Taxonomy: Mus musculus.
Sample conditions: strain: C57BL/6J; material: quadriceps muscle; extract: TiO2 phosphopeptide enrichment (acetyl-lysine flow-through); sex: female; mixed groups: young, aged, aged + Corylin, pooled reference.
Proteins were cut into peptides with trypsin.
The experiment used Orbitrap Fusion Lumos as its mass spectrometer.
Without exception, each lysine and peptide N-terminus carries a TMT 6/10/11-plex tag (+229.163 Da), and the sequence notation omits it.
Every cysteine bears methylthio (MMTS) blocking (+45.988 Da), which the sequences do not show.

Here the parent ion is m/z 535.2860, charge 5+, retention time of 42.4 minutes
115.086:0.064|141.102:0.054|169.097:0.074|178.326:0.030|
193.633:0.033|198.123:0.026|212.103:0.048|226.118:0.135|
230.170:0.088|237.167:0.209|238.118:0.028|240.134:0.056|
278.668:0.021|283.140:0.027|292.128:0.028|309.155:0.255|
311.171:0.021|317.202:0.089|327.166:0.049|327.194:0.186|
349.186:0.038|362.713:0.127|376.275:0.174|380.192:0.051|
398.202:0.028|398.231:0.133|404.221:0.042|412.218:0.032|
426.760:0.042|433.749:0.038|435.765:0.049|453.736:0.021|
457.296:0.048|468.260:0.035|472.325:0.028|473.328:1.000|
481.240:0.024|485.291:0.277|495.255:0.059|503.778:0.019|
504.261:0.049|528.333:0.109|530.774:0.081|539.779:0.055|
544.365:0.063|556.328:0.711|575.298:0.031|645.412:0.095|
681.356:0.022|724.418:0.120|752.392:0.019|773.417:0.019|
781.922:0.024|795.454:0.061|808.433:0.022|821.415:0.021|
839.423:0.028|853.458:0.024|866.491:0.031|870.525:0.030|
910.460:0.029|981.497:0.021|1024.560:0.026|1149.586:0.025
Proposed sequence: SPAAPAAASASLS(ph)PATAAPQTAPK
Assignment confidence: 0.40
Lower-ranked matches: SPAAPAAAS(ph)ASLSPATAAPQTAPK [0.30]; SPAAPAAASASLSPAT(ph)AAPQTAPK [0.15]; SPAAPAAASAS(ph)LSPATAAPQTAPK [0.10]
Protein: Nascent polypeptide-associated complex subunit alpha, muscle-specific form (Naca, P70670) | Species: Mus musculus
Fragment annotation (first sequence): 141.102: internal-PA-CO, 169.097: internal-PA, 198.123: internal-PQ-CO, 226.118: internal-PQ, 230.170: intact tag, 237.167: y2++, 240.134: internal-PAA, 309.155: internal-PQT-H2O, 311.171: internal-AAPA, 317.202: b1, 327.166: internal-PQT, 376.275: y1, 398.202: internal-APQT, 412.218: internal-PATAA, 426.760: y6-H2O++, 435.765: y6++, 457.296: a3, 473.328: y2, 485.291: b3, 495.255: internal-PQTAP, 528.333: a4, 544.365: y3, 556.328: b4, 645.412: y4, 724.418: b6, 795.454: b7, 866.491: b8, 870.525: y6, 1024.560: b10